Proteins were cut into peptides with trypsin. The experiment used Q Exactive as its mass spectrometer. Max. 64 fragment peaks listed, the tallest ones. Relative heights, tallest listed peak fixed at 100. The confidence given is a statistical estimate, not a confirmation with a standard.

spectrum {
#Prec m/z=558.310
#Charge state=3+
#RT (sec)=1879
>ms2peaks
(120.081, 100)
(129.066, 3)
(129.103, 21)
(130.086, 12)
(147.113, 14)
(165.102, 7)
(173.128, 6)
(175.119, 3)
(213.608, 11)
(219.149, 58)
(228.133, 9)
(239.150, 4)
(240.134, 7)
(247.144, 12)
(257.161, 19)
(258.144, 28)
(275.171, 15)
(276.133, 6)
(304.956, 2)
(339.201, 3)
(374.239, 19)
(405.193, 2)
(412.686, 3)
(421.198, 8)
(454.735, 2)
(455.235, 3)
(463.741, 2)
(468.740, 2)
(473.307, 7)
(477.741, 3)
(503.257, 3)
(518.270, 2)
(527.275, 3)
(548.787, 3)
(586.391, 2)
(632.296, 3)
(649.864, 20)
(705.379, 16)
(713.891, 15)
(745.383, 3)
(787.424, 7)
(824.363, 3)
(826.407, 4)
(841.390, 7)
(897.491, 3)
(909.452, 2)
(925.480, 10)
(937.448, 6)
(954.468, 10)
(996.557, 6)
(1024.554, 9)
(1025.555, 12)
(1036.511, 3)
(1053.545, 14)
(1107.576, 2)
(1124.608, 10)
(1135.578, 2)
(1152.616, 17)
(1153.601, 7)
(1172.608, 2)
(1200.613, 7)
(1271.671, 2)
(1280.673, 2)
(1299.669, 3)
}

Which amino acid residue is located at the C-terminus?
K, lysine.

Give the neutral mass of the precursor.
It is 1671.908 Da, since (m/z − 1.00728) × 3 gives that value.

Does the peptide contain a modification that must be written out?
Modifications to report: none.

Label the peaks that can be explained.
imm F (120.081) | a2 (219.149) | y2-NH3 (258.144) | y1-H2O (129.103) | y12(2+) (649.864) | y3 (374.239) | y2-H2O (257.161) | y13-NH3(2+) (705.379) | y2 (275.171) | y13(2+) (713.891) | y1 (147.113) | y1-NH3 (130.086) | b2 (247.144) | internal-VQ (228.133) | b11 (1200.613) | y14(2+) (787.424) | y4 (473.307) | internal-FQ (276.133) | b12 (1299.669) | internal-NRPS (455.235) | a11 (1172.608) | y5 (586.391)

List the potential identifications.
* VFQGNRPSNSIVVQK	99%

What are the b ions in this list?
b2, b11 and b12.

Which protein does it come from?
Glucose-6-phosphate isomerase (DPMN_173383, A0A9D4E2K9), residues 472 to 486.